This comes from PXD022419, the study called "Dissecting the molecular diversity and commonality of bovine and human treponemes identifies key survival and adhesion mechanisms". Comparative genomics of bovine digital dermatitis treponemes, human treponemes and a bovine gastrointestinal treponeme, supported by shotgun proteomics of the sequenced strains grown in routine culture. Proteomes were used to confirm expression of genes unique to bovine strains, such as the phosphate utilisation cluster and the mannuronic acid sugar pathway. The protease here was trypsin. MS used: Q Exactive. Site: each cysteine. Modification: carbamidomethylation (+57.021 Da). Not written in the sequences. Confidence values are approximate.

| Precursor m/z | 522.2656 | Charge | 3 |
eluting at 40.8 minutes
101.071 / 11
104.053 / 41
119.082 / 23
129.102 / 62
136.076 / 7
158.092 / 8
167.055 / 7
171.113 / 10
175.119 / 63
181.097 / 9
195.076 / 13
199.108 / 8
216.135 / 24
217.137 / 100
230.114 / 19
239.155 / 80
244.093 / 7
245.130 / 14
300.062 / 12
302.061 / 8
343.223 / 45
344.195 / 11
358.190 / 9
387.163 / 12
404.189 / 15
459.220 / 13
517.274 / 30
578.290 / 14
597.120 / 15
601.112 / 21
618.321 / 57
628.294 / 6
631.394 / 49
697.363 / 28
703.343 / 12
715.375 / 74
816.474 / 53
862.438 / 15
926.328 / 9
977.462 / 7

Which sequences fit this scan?
MISKQDFPTINDR (99%)

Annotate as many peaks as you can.
175.12 is y_1 | 404.19 is y_3 | 517.27 is y_4 | 618.32 is y_5 | 715.38 is y_6 | 358.19 is y_6²⁺ | 862.44 is y_7 | 977.46 is y_8 | 245.13 is b_2 | 703.34 is b_6 | 158.09 is y_1-NH3 | 387.16 is y_3-NH3 | 697.36 is y_6-H2O | 217.14 is a_2 | 171.11 is internal PT-CO | 181.10 is internal PT-H2O | 199.11 is internal PT | 216.14 is internal SK | 244.09 is internal QD | 344.20 is internal SKQ | 459.22 is internal SKQD | 101.07 is Imm-Q | 104.05 is Imm-M

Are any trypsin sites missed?
Missed cleavage count: 1; located after K4.

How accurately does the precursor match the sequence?
The calculated m/z comes out at 522.2645, for an error of +2.2 ppm.